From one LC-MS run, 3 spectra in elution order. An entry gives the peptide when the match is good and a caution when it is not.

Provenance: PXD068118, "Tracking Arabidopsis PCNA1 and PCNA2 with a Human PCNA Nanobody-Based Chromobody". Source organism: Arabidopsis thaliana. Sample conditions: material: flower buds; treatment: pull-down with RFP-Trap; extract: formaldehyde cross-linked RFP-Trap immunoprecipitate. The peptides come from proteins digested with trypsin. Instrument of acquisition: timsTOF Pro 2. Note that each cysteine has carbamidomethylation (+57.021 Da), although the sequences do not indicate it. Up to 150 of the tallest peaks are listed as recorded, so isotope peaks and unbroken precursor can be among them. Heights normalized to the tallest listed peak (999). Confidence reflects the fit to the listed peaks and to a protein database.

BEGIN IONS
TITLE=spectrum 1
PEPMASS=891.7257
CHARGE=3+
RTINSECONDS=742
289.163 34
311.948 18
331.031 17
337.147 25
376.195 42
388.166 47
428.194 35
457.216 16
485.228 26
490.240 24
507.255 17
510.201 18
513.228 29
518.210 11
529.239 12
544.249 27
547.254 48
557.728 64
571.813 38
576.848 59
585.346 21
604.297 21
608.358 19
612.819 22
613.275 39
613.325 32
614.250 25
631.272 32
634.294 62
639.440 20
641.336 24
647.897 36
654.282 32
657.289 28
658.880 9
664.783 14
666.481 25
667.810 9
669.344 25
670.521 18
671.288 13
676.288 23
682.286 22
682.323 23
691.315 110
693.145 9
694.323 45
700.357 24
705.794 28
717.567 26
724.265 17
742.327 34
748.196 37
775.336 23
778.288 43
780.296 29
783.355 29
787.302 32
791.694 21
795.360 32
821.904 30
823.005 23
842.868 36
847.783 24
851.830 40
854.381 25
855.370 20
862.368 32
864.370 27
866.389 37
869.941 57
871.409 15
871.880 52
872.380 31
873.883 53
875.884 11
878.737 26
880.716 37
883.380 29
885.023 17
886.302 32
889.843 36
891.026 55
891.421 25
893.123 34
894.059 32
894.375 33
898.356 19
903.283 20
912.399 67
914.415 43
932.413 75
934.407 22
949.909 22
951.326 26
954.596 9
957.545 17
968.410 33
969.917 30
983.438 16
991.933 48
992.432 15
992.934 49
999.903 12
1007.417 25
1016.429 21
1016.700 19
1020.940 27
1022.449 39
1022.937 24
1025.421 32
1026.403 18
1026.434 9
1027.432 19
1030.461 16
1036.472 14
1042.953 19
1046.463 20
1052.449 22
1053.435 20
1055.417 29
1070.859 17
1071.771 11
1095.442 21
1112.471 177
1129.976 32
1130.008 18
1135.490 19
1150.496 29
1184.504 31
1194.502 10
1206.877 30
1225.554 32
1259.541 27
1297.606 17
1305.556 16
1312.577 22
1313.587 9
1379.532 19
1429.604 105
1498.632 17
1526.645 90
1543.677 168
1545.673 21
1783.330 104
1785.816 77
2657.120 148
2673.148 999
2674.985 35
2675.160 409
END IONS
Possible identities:
  QRSFYGFGSGSNSYN[Deamidated]RGYMHSGGR | tentative
  QRSFYGFGSGSN[Deamidated]SYNRGYMHSGGR | doubtful
Interpreted peaks (first sequence): [(289.16, "y3"), (376.20, "y4"), (864.37, "y8"), (1135.49, "y10"), (894.38, "y17++"), (682.32, "b5"), (1030.46, "b9"), (544.25, "b10++"), (1184.50, "b21-NH3++"), (2673.15, "parent")]

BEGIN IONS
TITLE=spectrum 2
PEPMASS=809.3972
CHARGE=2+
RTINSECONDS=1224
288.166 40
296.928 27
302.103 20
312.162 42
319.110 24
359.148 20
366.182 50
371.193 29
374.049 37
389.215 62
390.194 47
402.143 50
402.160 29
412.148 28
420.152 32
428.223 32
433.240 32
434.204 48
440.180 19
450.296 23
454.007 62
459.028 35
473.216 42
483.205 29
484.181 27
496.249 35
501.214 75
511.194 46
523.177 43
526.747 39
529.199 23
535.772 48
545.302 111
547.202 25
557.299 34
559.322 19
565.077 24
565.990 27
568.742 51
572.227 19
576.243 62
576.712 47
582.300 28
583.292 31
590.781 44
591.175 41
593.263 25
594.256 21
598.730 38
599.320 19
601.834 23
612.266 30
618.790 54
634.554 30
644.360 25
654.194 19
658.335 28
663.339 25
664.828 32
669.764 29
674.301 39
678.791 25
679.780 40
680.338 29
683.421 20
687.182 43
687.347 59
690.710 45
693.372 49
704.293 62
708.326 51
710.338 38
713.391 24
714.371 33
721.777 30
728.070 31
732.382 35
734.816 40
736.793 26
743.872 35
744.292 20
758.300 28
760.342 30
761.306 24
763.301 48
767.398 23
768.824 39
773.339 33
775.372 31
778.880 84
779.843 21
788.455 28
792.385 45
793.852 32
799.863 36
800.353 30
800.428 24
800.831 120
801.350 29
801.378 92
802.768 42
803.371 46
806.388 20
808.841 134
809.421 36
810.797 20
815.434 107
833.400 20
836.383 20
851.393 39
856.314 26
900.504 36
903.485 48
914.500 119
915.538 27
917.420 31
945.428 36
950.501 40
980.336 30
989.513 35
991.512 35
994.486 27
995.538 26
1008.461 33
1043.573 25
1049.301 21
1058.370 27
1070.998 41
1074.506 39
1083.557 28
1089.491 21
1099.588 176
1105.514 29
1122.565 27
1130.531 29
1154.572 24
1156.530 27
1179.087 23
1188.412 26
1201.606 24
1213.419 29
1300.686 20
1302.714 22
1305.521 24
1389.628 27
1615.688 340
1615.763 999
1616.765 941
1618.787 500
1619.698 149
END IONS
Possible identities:
  CSATVGQVGNVGVNQK | fairly confident
Modifications: only the fixed ones
Interpreted peaks: [(389.22, "y3"), (545.30, "y5"), (644.36, "y6"), (815.43, "y8"), (914.50, "y9"), (1099.59, "y11"), (319.11, "b3"), (420.15, "b4"), (576.24, "b6"), (704.29, "b7"), (803.37, "b8"), (1130.53, "b12"), (402.14, "b4-H2O"), (501.21, "b5-H2O"), (775.37, "a8")]

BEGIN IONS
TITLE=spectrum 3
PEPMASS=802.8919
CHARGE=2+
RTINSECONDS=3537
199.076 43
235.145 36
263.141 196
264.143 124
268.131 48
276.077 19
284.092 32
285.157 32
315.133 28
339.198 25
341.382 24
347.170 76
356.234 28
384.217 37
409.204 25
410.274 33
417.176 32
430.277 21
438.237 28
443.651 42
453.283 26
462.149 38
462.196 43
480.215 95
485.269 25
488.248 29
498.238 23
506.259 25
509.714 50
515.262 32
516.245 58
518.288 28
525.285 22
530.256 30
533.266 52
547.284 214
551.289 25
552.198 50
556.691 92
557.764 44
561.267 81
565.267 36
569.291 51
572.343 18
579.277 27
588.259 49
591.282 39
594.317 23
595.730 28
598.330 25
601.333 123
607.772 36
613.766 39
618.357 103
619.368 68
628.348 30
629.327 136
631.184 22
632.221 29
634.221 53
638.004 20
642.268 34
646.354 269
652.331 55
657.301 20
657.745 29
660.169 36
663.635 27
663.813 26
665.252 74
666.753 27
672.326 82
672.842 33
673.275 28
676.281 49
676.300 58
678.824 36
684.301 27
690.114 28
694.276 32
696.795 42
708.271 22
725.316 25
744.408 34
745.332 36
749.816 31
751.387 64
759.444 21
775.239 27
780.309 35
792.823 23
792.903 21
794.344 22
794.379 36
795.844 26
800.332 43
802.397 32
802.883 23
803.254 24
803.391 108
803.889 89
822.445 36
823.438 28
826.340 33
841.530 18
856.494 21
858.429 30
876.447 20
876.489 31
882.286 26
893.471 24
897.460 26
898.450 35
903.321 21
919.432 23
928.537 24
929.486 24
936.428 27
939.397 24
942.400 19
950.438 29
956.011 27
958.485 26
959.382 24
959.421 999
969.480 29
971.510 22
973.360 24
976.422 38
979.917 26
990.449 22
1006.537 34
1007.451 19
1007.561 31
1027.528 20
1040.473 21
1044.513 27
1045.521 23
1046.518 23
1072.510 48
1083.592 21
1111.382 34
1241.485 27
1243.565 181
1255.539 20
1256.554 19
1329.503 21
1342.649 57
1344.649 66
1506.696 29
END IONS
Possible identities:
  VYVGNLPWDVDN[Deamidated]GR | fairly confident
Modifications: deamidation on N12
Interpreted peaks: [(347.17, "y3"), (462.20, "y4"), (561.27, "y5"), (676.28, "y6"), (959.42, "y8"), (480.22, "y8++"), (1072.51, "y9"), (1243.57, "y11"), (1342.65, "y12"), (263.14, "b2"), (533.27, "b5"), (646.35, "b6"), (929.49, "b8"), (1044.51, "b9"), (942.40, "y8-NH3"), (613.77, "y11-NH3++"), (515.26, "b5-H2O"), (516.25, "b5-NH3"), (628.35, "b6-H2O"), (629.33, "b6-NH3"), (235.15, "a2"), (618.36, "a6"), (794.38, "parent-NH3++"), (285.16, "int(GNL)"), (498.24, "int(PWDV)"), (1045.52, "b9 M+1"), (1046.52, "b9 M+2")]